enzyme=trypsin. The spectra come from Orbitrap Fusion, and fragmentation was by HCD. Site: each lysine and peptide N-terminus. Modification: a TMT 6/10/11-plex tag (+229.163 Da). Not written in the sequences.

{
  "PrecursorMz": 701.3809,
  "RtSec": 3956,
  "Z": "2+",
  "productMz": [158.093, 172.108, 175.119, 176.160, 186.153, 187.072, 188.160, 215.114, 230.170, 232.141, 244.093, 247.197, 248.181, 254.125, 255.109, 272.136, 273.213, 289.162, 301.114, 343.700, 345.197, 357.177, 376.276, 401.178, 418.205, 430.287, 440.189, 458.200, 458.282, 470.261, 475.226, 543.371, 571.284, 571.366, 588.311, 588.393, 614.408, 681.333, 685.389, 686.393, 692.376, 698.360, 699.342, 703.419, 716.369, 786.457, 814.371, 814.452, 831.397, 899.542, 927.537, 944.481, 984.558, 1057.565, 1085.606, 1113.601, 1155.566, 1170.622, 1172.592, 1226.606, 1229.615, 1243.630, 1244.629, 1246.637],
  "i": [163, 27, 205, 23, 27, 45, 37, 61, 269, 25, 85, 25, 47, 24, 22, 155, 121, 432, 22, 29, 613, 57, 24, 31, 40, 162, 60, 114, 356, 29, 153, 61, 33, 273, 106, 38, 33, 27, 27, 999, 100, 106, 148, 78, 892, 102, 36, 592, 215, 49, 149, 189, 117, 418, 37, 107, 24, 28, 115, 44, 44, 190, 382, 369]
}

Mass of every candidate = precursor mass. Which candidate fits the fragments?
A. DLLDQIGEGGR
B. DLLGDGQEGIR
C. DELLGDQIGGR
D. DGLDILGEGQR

DLLDQIGEGGR, candidate A. Matching the b and y ions to the spectrum gives 19 for A, 7 for B, 7 for C and 3 for D.

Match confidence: near certain
Peaks accounted for:
- 175.119: y1
- 232.141: y2
- 289.162: y3
- 418.205: y4
- 475.226: y5
- 588.311: y6
- 716.369: y7
- 831.397: y8
- 944.481: y9
- 1057.565: y10
- 345.197: b1
- 458.282: b2
- 571.366: b3
- 686.393: b4
- 814.452: b5
- 927.537: b6
- 984.558: b7
- 1113.601: b8
- 1170.622: b9
- 158.093: y1-NH3
- 215.114: y2-NH3
- 272.136: y3-NH3
- 401.178: y4-NH3
- 458.200: y5-NH3
- 571.284: y6-NH3
- 698.360: y7-H2O
- 699.342: y7-NH3
- 814.371: y8-NH3
- 430.287: a2
- 543.371: a3
- 786.457: a5
- 899.542: a6
- 1085.606: a8
- 692.376: parent-H2O++
- 187.072: int GE
- 244.093: int DQ
- 301.114: int GEGG
- 357.177: int LDQ
- 470.261: int LLDQ
- 230.170: intact tag